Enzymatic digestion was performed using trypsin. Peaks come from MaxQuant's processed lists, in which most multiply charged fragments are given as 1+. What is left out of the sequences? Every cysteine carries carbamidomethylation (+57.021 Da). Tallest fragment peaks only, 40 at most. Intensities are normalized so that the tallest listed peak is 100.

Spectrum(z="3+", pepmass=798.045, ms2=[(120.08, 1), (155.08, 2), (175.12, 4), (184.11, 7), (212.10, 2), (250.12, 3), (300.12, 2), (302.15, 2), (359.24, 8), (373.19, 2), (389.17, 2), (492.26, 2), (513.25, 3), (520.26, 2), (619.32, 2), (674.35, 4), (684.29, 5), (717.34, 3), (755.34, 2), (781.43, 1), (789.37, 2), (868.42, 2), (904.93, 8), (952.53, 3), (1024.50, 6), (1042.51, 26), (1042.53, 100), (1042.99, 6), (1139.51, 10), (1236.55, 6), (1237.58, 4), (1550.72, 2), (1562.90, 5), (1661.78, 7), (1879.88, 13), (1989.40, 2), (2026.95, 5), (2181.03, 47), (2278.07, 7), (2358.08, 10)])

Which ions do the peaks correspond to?
175.12 y1 +R, 359.24 y3 +AI, 674.35 y6 +AED, 789.37 y7 +D, 1042.53 y9 +PR, 717.34 y12(2+) +FED, 1661.78 y14 +VE, 904.93 y15(2+) +F, 1879.88 y16 +A, 2026.95 y17 +F, 2181.03 y19 +PG, 2278.07 y20 +P, 212.10 b2 +NP, 184.11 a2, 155.08 internal PG, 302.15 internal PGF, 373.19 internal PGFA, 520.26 internal PGFAF, 619.32 internal PGFAFV, 120.08 imm(F)

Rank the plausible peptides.
- NPPGFAFVEFEDPRDAEDAIR, probability 0.99

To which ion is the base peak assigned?
m/z 1042.53, ion y9, the last 9 residues (PRDAEDAIR), charge 1+.

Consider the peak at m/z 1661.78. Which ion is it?
Ion: y14. m/z: 1661.78. Corresponds to the last 14 residues (VEFEDPRDAEDAIR), charge 1+.

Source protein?
Serine/arginine-rich splicing factor 7 isoform X1 (LOC118265454, A0A9R0CZ01, Spodoptera frugiperda), residues 41 to 61.